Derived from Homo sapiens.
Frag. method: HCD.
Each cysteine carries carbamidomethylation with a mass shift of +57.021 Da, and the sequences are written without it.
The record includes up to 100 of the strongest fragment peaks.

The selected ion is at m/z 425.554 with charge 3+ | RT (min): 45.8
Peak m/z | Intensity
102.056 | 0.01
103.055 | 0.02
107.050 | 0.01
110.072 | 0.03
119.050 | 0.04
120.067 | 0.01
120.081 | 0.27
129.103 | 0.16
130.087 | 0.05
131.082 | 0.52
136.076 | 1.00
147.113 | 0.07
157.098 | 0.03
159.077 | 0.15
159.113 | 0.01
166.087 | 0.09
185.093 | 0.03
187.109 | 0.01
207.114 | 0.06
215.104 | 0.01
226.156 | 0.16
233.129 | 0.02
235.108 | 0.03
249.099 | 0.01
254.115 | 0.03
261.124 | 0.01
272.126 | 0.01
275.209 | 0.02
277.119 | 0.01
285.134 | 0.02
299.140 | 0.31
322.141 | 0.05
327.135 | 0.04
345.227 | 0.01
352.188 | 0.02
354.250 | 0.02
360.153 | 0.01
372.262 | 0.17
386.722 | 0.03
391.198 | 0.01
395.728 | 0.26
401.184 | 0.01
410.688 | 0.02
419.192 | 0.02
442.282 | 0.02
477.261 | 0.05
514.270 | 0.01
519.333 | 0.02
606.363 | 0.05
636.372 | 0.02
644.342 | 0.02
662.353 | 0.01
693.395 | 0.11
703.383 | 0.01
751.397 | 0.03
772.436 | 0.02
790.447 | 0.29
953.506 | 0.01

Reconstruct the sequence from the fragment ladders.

Neutral mass 1273.640 Da (precursor m/z 425.554, 3+).

We read the y series from the C-terminus, starting from water plus a proton (19.018):
y1 147.113: +128.095 = K
y2 275.209: +128.096 = K
y3 372.262: +97.053 = P
y4 519.333: +147.071 = F
y5 606.363: +87.030 = S
y6 693.395: +87.032 = S
y7 790.447: +97.052 = P
y8 953.506: +163.059 = Y
Step from the last y ion to MH+: 321.14 = a gap, not read here

b series from the N-terminal end, starting value H+ (1.007):
b2 159.077: +158.070 = tentatively A + S, or G + T, order unknown
b3 322.141: +163.064 = Y

What the steps support is [158.070]YYPSSFPKK; they leave the rest open.

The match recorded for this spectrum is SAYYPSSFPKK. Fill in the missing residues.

158.070: SA, 158.069 by calculation
Its calculated mass is 1273.634 Da, and the precursor gives 1273.640.

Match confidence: 99%
Peak labels: [(147.11, "y1"), (275.21, "y2"), (372.26, "y3"), (519.33, "y4"), (606.36, "y5"), (693.40, "y6"), (790.45, "y7"), (395.73, "y7(2+)"), (953.51, "y8"), (477.26, "y8(2+)"), (159.08, "b2"), (322.14, "b3"), (129.10, "y1-H2O"), (130.09, "y1-NH3"), (354.25, "y3-H2O"), (772.44, "y7-H2O"), (386.72, "y7-H2O(2+)"), (131.08, "a2"), (157.10, "PS-CO internal"), (185.09, "PS internal"), (207.11, "AY-CO internal"), (226.16, "PK internal"), (233.13, "YP-CO internal"), (235.11, "AY internal"), (254.12, "PSS-H2O internal"), (261.12, "YP internal"), (272.13, "PSS internal"), (299.14, "YY-CO internal"), (327.14, "YY internal"), (419.19, "PSSF internal"), (644.34, "PSSFPK internal"), (120.08, "Imm-F"), (136.08, "Imm-Y")]